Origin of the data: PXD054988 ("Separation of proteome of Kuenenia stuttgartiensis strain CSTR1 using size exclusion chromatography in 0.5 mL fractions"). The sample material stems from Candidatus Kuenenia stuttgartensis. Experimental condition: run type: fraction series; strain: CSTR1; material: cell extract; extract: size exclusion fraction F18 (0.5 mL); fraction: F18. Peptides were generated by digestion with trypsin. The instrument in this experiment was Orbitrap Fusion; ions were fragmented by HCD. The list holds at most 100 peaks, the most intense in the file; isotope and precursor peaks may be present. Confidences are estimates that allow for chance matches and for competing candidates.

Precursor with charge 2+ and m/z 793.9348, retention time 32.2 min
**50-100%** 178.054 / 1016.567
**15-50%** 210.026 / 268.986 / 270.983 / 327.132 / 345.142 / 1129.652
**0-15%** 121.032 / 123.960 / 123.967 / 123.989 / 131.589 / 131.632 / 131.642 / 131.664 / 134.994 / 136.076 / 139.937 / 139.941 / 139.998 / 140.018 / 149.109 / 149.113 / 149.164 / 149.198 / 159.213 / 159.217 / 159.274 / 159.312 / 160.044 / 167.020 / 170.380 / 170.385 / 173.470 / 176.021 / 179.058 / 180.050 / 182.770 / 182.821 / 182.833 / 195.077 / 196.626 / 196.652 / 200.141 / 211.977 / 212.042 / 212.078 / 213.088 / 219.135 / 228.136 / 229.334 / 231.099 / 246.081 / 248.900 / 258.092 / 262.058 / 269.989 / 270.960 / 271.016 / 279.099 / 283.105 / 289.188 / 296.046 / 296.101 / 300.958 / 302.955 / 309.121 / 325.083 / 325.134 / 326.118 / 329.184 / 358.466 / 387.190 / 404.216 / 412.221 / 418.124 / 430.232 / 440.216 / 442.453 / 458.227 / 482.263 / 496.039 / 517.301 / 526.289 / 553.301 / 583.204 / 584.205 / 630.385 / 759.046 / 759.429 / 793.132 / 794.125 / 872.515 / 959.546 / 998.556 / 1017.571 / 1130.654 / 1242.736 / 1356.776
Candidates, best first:
- ETNLLGSIELLDAAK [0.99]
PTMs: none
Formula: C69H119N17O25
Precursor error: -0.8 ppm
Matched intensity: 36%
Protein's organism: Kuenenia stuttgartiensis
Precursor neutral mass: 1585.855 Da
Specificity: one end was not made by the enzyme
Residues the ladder does not order: E1-T2, A13-K15
Ion assignments:
mz,ion
200.141,y2-18
213.088,b2-18
231.099,b2
289.188,y3
327.132,b3-18
329.184,int TNL
345.142,b3
387.190,y4-17
404.216,y4
430.232,a4
440.216,b4-18
458.227,b4
517.301,y5
553.301,b5-18
630.385,y6
759.429,y7
872.515,y8
959.546,y9
998.556,y10-18
1016.567,y10
1017.571,y10 isotope
1129.652,y11
1130.654,y11 isotope
1242.736,y12
1356.776,y13